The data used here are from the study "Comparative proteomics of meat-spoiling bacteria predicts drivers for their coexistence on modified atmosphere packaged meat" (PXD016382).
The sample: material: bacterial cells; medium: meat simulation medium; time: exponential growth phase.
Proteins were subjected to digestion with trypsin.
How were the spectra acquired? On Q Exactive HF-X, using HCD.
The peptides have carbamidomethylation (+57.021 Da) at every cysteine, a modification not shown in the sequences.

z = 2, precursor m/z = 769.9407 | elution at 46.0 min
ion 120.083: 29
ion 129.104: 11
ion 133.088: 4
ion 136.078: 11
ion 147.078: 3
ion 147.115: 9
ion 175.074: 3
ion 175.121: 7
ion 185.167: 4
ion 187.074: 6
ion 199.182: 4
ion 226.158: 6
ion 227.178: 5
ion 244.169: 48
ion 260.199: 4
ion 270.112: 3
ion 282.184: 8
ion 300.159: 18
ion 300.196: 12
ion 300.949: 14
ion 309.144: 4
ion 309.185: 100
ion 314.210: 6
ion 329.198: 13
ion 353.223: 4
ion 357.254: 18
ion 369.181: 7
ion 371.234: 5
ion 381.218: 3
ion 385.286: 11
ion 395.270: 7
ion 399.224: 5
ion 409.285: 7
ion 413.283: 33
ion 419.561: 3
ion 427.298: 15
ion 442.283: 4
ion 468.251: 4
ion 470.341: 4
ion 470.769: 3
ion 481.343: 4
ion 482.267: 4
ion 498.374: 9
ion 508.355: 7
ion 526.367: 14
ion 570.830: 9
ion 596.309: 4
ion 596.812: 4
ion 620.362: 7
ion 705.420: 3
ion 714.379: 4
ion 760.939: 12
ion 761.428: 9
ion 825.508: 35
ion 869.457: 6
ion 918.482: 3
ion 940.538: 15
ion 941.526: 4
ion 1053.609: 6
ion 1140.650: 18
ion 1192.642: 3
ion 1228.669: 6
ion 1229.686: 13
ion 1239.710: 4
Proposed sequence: EGLVSIDPTGKLPGR
Confidence in the match: 99%
Modified residues: none | Calculated monoisotopic mass: 1537.8464 Da | Matched intensity: 36% | Bond coverage: 10 of 14 | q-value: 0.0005 | Neutral mass: 1537.867 Da | Order taken from the database: P8-K11, P13-G14
Interpreted peaks: 175.12 = y1; 187.07 = b2; 282.18 = int(LVS-H2O); 300.16 = b3; 300.20 = int(LVS); 329.20 = y3; 371.23 = a4; 381.22 = b4-H2O; 399.22 = b4; 413.28 = int(LVSI); 442.28 = y4; 468.25 = b5-H2O; 470.77 = y9 2+; 570.83 = y11 2+; 620.36 = y12 2+; 705.42 = y14 2+; 714.38 = b7; 760.94 = parent-H2O 2+; 761.43 = parent-NH3 2+; 825.51 = y8; 940.54 = y9; 1053.61 = y10; 1140.65 = y11; 1239.71 = y12